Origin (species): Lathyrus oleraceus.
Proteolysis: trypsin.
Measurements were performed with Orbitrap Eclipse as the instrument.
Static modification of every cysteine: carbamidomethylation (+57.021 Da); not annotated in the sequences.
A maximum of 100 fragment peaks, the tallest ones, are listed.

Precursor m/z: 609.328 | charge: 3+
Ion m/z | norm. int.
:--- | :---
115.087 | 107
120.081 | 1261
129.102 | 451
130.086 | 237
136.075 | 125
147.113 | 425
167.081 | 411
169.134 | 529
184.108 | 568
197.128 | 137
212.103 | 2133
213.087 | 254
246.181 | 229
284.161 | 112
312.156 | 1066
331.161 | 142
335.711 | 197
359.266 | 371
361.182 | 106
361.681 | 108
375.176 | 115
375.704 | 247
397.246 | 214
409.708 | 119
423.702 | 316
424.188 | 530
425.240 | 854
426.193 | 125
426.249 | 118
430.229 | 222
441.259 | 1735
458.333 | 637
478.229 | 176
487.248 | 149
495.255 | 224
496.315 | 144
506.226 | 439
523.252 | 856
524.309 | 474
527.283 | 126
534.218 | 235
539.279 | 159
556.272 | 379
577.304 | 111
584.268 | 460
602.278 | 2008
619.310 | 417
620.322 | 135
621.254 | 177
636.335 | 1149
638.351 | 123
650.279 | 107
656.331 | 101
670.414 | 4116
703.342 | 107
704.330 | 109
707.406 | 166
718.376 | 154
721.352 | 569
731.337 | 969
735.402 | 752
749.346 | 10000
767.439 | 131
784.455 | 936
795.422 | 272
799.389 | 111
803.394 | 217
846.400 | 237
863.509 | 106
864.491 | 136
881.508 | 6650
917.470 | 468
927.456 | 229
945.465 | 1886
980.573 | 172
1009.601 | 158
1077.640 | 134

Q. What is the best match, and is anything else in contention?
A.
1) KSDVGDFPVPNPDVLVK (high, 99%)

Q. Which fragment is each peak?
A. 120.081 = immonium F; 129.102 = y1-H2O; 130.086 = y1-NH3; 147.113 = y1; 169.134 = int(PV-CO); 184.108 = int(PN-CO); 197.128 = int(PV); 212.103 = int(PN); 213.087 = int(PD); 246.181 = y2; 312.156 = int(PDV); 331.161 = b3; 335.711 = y6²⁺; 359.266 = y3; 375.176 = b7²⁺; 423.702 = b8²⁺; 425.240 = int(PDVL); 430.229 = b4; 441.259 = y8²⁺; 458.333 = y4; 487.248 = b5; 523.252 = int(PNPDV); 524.309 = int(PDVLV); 584.268 = b6-H2O; 602.278 = b6; 636.335 = int(PNPDVL); 670.414 = y6; 721.352 = a7; 731.337 = b7-H2O; 749.346 = b7; 784.455 = y7; 846.400 = b8; 881.508 = y8; 917.470 = a9; 927.456 = b9-H2O; 945.465 = b9; 980.573 = y9; 1077.640 = y10

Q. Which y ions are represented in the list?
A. y1, y2, y3, y4, y6, y7, y8, y9 and y10.

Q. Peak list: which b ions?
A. b3, b4, b5, b6, b7, b8 and b9.